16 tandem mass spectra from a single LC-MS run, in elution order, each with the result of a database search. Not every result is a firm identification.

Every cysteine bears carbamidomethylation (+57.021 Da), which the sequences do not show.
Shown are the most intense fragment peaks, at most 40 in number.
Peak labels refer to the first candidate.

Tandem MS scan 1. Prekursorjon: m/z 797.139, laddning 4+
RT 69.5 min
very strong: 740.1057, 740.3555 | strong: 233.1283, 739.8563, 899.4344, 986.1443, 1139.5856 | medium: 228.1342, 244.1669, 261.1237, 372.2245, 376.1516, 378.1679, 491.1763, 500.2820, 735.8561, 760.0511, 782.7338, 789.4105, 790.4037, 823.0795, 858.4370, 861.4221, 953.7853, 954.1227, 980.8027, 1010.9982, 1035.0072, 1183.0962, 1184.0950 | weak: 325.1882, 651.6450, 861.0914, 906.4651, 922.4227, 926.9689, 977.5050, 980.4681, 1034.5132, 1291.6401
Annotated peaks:
y4	372.2245
y5	500.2820
y8	906.4651
y9	977.5050
y15²⁺	858.4370
y16²⁺	926.9689
y18²⁺	1034.5132
y20²⁺	1139.5856
y20³⁺	760.0511
y21²⁺	1183.0962
y23³⁺	861.0914
y24³⁺	899.4344
y25³⁺	953.7853
y26³⁺	986.1443
y26⁴⁺	739.8563
b2	228.1342
b3	325.1882
PYD internal	376.1516
PYDD internal	491.1763
y26⁴⁺+i	740.1057
y26⁴⁺+2i	740.3555
y23³⁺+i	861.4221
y25³⁺+i	954.1227
y18²⁺+i	1035.0072
Candidate: NLPYDDTSPISQHHVFFAHAYKDQPGAK picked at isotope +2
Confidence in the match: 90%
Formula: C145H207N39O43
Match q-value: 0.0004

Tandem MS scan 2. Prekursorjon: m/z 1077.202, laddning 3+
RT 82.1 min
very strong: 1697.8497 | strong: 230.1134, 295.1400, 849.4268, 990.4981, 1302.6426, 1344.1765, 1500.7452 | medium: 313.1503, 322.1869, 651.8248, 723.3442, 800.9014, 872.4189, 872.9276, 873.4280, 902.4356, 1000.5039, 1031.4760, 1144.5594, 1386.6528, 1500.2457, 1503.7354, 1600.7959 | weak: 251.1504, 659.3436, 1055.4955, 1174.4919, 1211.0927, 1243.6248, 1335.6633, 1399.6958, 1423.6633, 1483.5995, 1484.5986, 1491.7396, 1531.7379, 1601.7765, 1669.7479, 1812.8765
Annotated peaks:
y5	659.3436
y7	902.4356
y8	1031.4760
y9	1144.5594
y10	1243.6248
y12	1503.7354
y13	1600.7959
y13²⁺	800.9014
y14	1697.8497
y14²⁺	849.4268
y15	1812.8765
y23²⁺	1344.1765
y26²⁺	1500.2457
y26³⁺	1000.5039
b2	230.1134
b14	1531.7379
y23-NH3²⁺	1335.6633
y26-NH3²⁺	1491.7396
b13-NH3	1399.6958
QPS-H2O internal	295.1400
QPS internal	313.1503
y26²⁺+i	1500.7452
Candidate: TQPSQPAVLQTHQDPPPYVIENEQENLR picked at isotope +1
Confidence in the match: 90%
Formula: C140H218N40O48
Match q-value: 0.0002
Protein match: Secretory carrier-associated membrane protein (NEMVEDRAFT_v1g218524, A7SWE3)
Protein's organism: Nematostella vectensis

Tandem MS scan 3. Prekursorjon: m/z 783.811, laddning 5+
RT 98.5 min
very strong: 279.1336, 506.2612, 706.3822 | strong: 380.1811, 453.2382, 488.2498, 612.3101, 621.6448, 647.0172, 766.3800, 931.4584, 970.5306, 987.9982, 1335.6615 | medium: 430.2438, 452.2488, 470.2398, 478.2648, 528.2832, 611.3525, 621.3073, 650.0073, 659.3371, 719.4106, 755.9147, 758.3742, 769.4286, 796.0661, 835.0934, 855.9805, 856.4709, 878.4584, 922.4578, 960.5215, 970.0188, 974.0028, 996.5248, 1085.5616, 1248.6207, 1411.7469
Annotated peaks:
y9	960.5215
y13	1411.7469
y13²⁺	706.3822
y14²⁺	755.9147
y16²⁺	855.9805
y18²⁺	970.0188
y18³⁺	647.0172
b16²⁺	931.4584
b16³⁺	621.3073
b17²⁺	987.9982
b16-H2O²⁺	922.4578
PPEK internal	452.2488
PMSIV internal	528.2832
b16³⁺+i	621.6448
Candidate: RTIVGSVSEFCLHHTHIPMSIVPPEKPDGLGFINK picked at isotope +2
Confidence in the match: 60%

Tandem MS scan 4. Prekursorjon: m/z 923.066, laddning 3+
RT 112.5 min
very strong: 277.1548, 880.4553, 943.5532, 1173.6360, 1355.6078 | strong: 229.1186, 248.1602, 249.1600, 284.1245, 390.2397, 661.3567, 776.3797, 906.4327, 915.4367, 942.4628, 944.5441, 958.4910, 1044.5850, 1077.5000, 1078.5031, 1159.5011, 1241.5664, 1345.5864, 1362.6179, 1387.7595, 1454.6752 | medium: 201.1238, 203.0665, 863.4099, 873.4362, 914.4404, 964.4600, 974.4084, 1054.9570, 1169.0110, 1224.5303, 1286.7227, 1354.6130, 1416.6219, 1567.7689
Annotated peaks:
y2	248.1602
y7	661.3567
y8	776.3797
y9	863.4099
y10	964.4600
y13	1362.6179
b2	203.0665
y13-NH3	1345.5864
y14-NH3	1416.6219
y21-H2O²⁺	1159.5011
y22-NH3²⁺	1224.5303
b3-H2O	284.1245
Candidate: DSVEDLCDVYHAPWDTSDGGALDTK picked at isotope +1
Confidence in the match: 90%
Formula: C117H172N30O46S
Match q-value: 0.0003
Protein match: Granulins domain-containing protein (NEMVEDRAFT_v1g214367, A7SM19)
Protein's organism: Nematostella vectensis

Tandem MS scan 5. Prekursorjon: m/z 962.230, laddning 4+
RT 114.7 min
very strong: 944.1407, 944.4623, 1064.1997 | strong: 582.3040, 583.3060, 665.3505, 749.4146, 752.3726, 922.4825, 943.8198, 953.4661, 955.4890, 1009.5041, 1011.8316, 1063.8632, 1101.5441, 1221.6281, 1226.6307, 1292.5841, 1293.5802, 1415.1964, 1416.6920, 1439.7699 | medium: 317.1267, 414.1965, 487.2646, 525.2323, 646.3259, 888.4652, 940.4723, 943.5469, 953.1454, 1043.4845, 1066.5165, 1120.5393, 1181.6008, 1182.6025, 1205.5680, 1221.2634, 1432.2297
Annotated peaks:
y4	487.2646
y11	1181.6008
y26³⁺	953.1454
y29³⁺	1064.1997
y32³⁺	1182.6025
b4	414.1965
b26³⁺	953.4661
y11-H2O²⁺	582.3040
b5-NH3	525.2323
b14-H2O	1439.7699
Candidate: ALDNQLYVATISPARDDN[+0.9840]ATYIAWGHSTVVNPWGK picked at isotope +1
Confidence in the match: 25%
Close rivals: ALDNQLYVATISPARDDNATYIAWGHSTVVN[+0.9840]PWGK picked at isotope +1 15%; ALDNQLYVATISPARDDNATYIAWGHSTVVNPWGK picked at isotope +2 10%

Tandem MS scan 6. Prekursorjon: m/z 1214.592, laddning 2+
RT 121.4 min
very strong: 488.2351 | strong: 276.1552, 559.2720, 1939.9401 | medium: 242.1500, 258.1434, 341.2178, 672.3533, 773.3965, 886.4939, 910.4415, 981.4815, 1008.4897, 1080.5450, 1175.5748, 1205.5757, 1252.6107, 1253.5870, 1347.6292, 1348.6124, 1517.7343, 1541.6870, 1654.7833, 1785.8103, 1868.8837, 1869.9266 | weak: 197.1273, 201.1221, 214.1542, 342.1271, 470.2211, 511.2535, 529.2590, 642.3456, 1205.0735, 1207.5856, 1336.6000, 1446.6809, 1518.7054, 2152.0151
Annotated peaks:
y2	276.1552
y4	488.2351
y5	559.2720
y6	672.3533
y8	886.4939
y11	1175.5748
y13	1347.6292
y14	1446.6809
y15	1517.7343
y17	1785.8103
b2	201.1221
b5	529.2590
b6	642.3456
b7	773.3965
b8	910.4415
b9	981.4815
b10	1080.5450
b12	1252.6107
b15	1541.6870
b16	1654.7833
b18	1868.8837
b19	1939.9401
b21	2152.0151
y2-H2O	258.1434
y4-H2O	470.2211
b5-H2O	511.2535
precursor-H2O²⁺	1205.0735
precursor-NH3²⁺	1205.5757
PDE internal	342.1271
Candidate: SLAQEIMHAVGDSSDITLAPDEK picked at isotope +1
Confidence in the match: 99%
Formula: C102H167N27O39S
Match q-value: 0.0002
Protein match: TIR domain-containing protein (NEMVEDRAFT_v1g243976, A7SAI7)
Protein's organism: Nematostella vectensis

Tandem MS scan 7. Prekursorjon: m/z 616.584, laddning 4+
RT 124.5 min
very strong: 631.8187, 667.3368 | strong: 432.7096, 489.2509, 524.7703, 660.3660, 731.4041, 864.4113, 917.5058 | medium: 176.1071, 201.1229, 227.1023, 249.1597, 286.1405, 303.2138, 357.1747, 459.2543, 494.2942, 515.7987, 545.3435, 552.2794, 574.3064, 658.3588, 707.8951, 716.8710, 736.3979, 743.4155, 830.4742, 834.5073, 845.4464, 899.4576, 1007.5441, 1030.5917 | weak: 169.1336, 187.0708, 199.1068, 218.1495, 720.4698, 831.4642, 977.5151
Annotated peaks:
y2	303.2138
y4	545.3435
y5	660.3660
y6	731.4041
y7	830.4742
y8	917.5058
y8²⁺	459.2543
y9	1030.5917
y9²⁺	515.7987
y12²⁺	658.3588
y13²⁺	707.8951
y14²⁺	743.4155
b7	864.4113
b7²⁺	432.7096
b8²⁺	489.2509
b9²⁺	524.7703
b10²⁺	574.3064
b11²⁺	631.8187
b12²⁺	667.3368
b13²⁺	716.8710
DA internal	187.0708
LS internal	201.1229
AVD internal	286.1405
AVDA internal	357.1747
Candidate: CHRPLAEIAVDAVLSVADLERK picked at isotope +1
Confidence in the match: 99%
Formula: C106H180N32O33S
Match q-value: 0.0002

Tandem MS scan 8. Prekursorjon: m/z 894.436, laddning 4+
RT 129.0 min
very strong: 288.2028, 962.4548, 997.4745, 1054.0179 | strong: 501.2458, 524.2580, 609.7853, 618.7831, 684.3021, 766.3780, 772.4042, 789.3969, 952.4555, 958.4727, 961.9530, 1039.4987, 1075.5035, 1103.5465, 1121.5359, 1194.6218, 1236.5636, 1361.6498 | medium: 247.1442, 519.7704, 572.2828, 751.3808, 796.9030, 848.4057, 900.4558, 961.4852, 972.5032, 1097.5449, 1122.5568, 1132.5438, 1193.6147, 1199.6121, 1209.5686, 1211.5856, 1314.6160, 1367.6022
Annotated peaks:
y2	288.2028
y6	848.4057
y7	961.4852
y15²⁺	961.9530
y16²⁺	997.4745
y17²⁺	1054.0179
y18²⁺	1103.5465
b11	1236.5636
b11²⁺	618.7831
b12	1367.6022
b12²⁺	684.3021
y4-NH3	572.2828
b11-H2O²⁺	609.7853
y15²⁺+i	962.4548
Candidate: AVEWHPDTATQMVIASEDDRYPVLQMWDLR picked at isotope +2
Confidence in the match: 90%
Formula: C158H238N42O49S2
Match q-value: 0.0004
Protein match: Protein transport protein Sec31A (NEMVEDRAFT_v1g100359, A7S107)
Protein's organism: Nematostella vectensis

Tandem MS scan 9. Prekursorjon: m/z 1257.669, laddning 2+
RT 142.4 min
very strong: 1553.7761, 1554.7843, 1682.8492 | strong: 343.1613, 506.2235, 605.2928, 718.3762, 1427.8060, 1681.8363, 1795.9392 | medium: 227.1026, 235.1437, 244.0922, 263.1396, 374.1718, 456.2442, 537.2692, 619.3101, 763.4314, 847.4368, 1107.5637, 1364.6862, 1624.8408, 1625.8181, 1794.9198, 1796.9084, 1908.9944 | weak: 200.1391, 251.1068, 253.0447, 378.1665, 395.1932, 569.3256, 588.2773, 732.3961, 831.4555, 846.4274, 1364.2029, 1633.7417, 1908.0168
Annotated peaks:
y4	537.2692
y6	763.4314
y9	1107.5637
y13	1553.7761
y14	1624.8408
y15	1681.8363
y16	1794.9198
y17	1908.0168
b2	263.1396
b3	378.1665
b4	506.2235
b5	605.2928
b6	718.3762
b7	831.4555
b5-NH3	588.2773
a2	235.1437
DQ internal	244.0922
VDQ internal	343.1613
DQVI internal	456.2442
y13+i	1554.7843
y15+i	1682.8492
Candidate: YVDQVIIGAPYSVSQELIDQFK picked at isotope +2
Confidence in the match: 90%
Formula: C116H178N26O36
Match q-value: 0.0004
Protein match: ethanolamine-phosphate cytidylyltransferase (NEMVEDRAFT_v1g175500, A7SY83)
Protein's organism: Nematostella vectensis

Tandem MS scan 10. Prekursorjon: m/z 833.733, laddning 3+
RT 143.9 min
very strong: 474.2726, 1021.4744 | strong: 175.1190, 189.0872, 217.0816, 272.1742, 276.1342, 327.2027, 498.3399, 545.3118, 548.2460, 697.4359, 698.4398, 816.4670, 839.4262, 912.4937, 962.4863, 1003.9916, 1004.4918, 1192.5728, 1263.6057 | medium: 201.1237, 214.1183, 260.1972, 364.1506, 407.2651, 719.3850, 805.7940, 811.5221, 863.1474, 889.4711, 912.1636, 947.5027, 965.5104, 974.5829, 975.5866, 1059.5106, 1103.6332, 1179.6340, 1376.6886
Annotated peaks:
y2	260.1972
y3	407.2651
y8	962.4863
y10	1192.5728
y11	1263.6057
y12	1376.6886
y15²⁺	839.4262
y18²⁺	1003.9916
b2	217.0816
b3	364.1506
y19-NH3²⁺	1059.5106
a2	189.0872
y18²⁺+i	1004.4918
Candidate: TDFQDDVTSLLATEHTAMDFLK picked at isotope +1
Confidence in the match: 90%
Formula: C109H168N26O39S
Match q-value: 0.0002
Protein match: PID domain-containing protein (NEMVEDRAFT_v1g205864, A7S2P5)
Protein's organism: Nematostella vectensis

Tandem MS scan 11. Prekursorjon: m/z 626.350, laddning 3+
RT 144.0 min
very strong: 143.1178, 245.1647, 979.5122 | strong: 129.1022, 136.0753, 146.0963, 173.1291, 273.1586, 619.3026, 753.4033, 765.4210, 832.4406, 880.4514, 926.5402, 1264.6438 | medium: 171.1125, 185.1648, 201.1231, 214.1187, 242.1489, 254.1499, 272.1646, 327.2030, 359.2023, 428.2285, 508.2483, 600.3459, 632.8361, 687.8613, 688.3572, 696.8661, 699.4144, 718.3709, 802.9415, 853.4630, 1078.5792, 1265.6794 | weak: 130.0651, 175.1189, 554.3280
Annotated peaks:
y6	765.4210
y7	880.4514
y8	979.5122
y9	1078.5792
y10	1264.6438
y10²⁺	632.8361
y11²⁺	696.8661
y12²⁺	753.4033
y13²⁺	802.9415
y14²⁺	853.4630
b2	171.1125
b3	272.1646
y1-H2O	129.1022
y5-H2O	600.3459
y11-H2O²⁺	687.8613
y11-NH3²⁺	688.3572
b3-H2O	254.1499
a2	143.1178
TV-CO internal	173.1291
TV internal	201.1231
LQ internal	242.1489
LQW internal	428.2285
Candidate: GLTVLQWVVDFSDRIK picked at isotope +1
Confidence in the match: 99%
Formula: C87H138N22O24
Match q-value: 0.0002
Protein match: Dynein heavy chain, cytoplasmic (NEMVEDRAFT_v1g241316, A7RXA1)
Protein's organism: Nematostella vectensis

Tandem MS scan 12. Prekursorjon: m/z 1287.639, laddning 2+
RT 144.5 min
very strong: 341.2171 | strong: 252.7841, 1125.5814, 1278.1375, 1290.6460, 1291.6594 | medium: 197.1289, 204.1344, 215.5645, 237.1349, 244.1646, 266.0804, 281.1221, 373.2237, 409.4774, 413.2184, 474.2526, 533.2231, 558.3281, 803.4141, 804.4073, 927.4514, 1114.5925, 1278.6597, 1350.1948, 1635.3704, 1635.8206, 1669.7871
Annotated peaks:
y2	204.1344
y6	558.3281
y9	803.4141
y13	1291.6594
b14	1669.7871
Candidate: GVLDYLMSTYHFEIVGGMGPTVGK picked at isotope +3
Confidence in the match: 60%

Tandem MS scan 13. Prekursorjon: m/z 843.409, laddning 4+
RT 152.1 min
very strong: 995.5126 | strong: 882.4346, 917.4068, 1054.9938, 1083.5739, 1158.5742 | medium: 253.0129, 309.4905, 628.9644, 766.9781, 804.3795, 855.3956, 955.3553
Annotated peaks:
y7	882.4346
y8	995.5126
b15²⁺	917.4068
Candidate: RFQQDDAHIFCTADQIGQEIISCLDFLK picked at isotope +2
Confidence in the match: 60%

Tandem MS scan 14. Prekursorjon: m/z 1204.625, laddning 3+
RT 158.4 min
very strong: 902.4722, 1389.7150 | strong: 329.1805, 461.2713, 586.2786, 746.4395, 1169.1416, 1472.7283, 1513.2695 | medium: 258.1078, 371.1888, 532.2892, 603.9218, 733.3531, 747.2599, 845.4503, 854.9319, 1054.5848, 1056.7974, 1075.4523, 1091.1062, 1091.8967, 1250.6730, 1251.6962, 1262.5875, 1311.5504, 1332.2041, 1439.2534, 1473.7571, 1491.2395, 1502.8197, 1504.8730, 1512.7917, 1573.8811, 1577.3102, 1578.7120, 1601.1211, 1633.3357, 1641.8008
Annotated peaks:
y4	461.2713
y7	746.4395
y15	1573.8811
y20²⁺	1054.5848
y23²⁺	1169.1416
y24²⁺	1250.6730
y25²⁺	1332.2041
y26²⁺	1389.7150
y27²⁺	1439.2534
y28²⁺	1512.7917
y29²⁺	1577.3102
b3	329.1805
b5	586.2786
b6	733.3531
QE internal	258.1078
Candidate: SQIQEFVDYYGTAGVQHIALNTSDIITAISNLK picked at isotope +2
Confidence in the match: 90%
Formula: C161H253N41O53
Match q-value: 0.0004
Protein match: HNF-HNF class homeobox protein (Q0ZRG4)
Protein's organism: Nematostella vectensis

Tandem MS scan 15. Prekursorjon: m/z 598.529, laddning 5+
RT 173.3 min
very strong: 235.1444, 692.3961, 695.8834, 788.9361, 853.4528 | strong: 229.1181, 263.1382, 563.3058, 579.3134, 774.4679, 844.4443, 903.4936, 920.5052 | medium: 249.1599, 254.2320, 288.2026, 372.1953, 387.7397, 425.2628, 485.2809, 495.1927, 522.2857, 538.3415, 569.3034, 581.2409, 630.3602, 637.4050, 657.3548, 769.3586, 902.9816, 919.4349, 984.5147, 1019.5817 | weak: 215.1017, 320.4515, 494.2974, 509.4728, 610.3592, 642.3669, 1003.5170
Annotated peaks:
y2	288.2026
y3	425.2628
y4	538.3415
y5	637.4050
y6	774.4679
y6²⁺	387.7397
y10²⁺	630.3602
y11²⁺	695.8834
y13²⁺	788.9361
y14²⁺	853.4528
y14³⁺	569.3034
y15²⁺	902.9816
y16²⁺	984.5147
b5	522.2857
b6	579.3134
b7	692.3961
b9	920.5052
b10	1019.5817
y14-H2O²⁺	844.4443
a5	494.2974
DV internal	215.1017
LD internal	229.1181
VY-CO internal	235.1444
VY internal	263.1382
Candidate: VPDPIGILDVYVESVMEDIKHVIHIR picked at isotope +2
Confidence in the match: 99%
Formula: C136H220N34O39S
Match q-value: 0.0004
Protein match: C2H2-type domain-containing protein (NEMVEDRAFT_v1g243796, A7S9P2)
Protein's organism: Nematostella vectensis

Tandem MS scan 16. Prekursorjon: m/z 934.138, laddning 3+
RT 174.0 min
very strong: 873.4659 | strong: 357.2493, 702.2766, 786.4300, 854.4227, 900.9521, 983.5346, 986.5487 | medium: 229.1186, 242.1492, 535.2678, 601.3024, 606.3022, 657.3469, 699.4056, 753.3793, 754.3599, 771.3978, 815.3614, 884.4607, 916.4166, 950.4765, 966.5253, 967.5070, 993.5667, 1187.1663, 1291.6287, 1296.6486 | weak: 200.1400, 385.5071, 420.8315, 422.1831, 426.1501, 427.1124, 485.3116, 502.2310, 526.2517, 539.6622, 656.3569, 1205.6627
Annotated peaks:
y3	422.1831
y4	535.2678
y5	606.3022
y6	753.3793
y7	854.4227
y8	967.5070
b5	601.3024
y8-NH3	950.4765
CDLL internal	502.2310
Candidate: VCDLLGQEIAQAGFTEVLTFALCSR picked at isotope +2
Confidence in the match: 85%
Formula: C122H196N32O39S2
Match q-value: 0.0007
Protein match: Phenylalanine--tRNA ligase beta subunit (NEMVEDRAFT_v1g188942, A7SEN4)
Protein's organism: Nematostella vectensis

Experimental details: Sample source (organism): Nematostella vectensis. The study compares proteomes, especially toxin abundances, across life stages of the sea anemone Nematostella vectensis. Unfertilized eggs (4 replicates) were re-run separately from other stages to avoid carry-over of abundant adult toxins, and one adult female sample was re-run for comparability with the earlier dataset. The proteins were cleaved with trypsin. Fragment spectra were generated by HCD and measured on Q Exactive.